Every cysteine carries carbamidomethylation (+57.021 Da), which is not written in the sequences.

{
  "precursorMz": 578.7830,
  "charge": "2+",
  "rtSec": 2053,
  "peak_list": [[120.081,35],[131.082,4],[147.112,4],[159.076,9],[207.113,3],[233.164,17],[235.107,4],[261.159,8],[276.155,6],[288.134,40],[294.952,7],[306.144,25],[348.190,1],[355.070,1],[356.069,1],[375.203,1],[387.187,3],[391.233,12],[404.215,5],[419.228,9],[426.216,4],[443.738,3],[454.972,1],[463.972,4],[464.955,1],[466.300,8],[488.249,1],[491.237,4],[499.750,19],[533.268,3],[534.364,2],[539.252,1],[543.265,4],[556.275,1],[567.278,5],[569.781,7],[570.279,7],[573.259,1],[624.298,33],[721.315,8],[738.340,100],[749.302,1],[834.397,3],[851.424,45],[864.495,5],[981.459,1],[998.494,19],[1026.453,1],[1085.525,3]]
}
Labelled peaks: 120.081 [Imm-F], 131.082 [a2], 147.112 [y1], 159.076 [b2], 207.113 [internal-SF-CO], 233.164 [internal-FI-CO], 235.107 [internal-SF], 261.159 [internal-FI], 276.155 [y2], 288.134 [b3-H2O], 306.144 [b3], 348.190 [internal-SFI], 375.203 [internal-FIN], 387.187 [y3-NH3], 391.233 [a4], 404.215 [y3], 419.228 [b4], 426.216 [y7²⁺], 491.237 [y8-NH3²⁺], 499.750 [y8²⁺], 533.268 [b5], 543.265 [y9²⁺], 567.278 [y4], 569.781 [prec-H2O²⁺], 570.279 [prec-H2O²⁺ M+1], 624.298 [y5], 721.315 [y6-NH3], 738.340 [y6], 834.397 [y7-NH3], 851.424 [y7], 981.459 [y8-NH3], 998.494 [y8], 1085.525 [y9]
Candidates:
- ASFINGYQEK, probability 99%
Modifications: none
Theoretical neutral mass: 1155.5560 Da
Mass error: -4.0 ppm
Protein: Receptor-type tyrosine-protein phosphatase alpha (PTPRA, P18433)
Location: 298-307
Species: Homo sapiens
Neutral mass: 1155.551 Da
Residues the ladder does not order: none

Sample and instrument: The sample material stems from Homo sapiens. How were the ions fragmented? By HCD.